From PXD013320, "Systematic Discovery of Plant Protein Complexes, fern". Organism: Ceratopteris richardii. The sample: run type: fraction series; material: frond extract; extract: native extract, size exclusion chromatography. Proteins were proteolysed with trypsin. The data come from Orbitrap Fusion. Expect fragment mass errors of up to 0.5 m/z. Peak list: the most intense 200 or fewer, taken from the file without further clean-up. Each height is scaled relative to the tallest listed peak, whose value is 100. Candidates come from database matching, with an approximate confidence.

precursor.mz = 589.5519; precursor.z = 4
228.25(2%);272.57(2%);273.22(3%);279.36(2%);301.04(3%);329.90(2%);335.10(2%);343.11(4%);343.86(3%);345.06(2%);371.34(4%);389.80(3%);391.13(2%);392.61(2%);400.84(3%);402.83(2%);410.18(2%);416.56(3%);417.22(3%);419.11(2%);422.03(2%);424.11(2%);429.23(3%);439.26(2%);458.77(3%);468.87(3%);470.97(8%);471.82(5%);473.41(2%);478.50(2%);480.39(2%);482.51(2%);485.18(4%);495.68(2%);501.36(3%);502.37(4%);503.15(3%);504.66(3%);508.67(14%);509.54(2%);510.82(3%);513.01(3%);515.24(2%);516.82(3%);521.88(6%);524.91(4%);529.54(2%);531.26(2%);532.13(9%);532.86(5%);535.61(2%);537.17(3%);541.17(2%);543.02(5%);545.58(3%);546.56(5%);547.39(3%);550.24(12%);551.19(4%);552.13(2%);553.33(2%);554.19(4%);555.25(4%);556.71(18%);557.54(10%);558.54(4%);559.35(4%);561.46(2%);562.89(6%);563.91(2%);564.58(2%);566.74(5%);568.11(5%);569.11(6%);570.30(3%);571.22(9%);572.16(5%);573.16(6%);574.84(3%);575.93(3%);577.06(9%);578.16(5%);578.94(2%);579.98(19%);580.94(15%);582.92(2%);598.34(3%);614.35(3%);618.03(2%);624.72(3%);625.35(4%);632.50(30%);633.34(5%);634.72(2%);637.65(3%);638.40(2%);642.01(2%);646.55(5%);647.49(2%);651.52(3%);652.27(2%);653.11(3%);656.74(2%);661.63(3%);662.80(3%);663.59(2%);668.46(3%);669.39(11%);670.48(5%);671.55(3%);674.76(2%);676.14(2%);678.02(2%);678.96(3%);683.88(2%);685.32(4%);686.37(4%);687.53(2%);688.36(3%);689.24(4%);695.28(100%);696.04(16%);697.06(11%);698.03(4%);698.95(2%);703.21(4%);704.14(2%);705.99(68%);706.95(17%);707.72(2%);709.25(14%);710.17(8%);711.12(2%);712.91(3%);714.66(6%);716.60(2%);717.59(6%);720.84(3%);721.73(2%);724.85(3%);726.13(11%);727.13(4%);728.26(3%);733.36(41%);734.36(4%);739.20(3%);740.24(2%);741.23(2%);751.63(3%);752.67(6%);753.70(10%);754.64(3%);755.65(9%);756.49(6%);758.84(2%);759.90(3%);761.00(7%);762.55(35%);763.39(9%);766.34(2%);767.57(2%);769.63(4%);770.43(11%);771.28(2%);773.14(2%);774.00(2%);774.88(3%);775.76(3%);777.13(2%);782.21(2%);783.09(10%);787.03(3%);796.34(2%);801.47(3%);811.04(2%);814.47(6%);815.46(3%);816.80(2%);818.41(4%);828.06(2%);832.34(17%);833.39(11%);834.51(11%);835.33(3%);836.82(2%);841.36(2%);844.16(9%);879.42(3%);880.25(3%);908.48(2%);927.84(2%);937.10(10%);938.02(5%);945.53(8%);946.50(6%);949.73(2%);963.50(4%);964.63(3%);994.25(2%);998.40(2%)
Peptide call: TGNPLDAYIFSIFDEDKKPGK, probability 99%
Modified residues: none
Molecular formula: C108H163N25O34
Theoretical neutral mass: 2354.1794 Da
Mass error: -0.4 ppm
Bonds covered: 9 of 20
Species: Ceratopteris richardii
Observed mass: 2354.178 Da
Ion assignments:
y7: 801.47
y11++: 632.50
y12++: 705.99
y13++: 762.55
y13+++: 508.67
y14++: 844.16
y16++: 937.10
y18+++: 695.28
y19+++: 733.36
b3: 273.22
b6: 598.34
b7: 669.39
b8: 832.34
b9: 945.53
y10-H2O++: 579.98
b7 13C: 670.48
b8 13C: 833.39
b9 13C: 946.50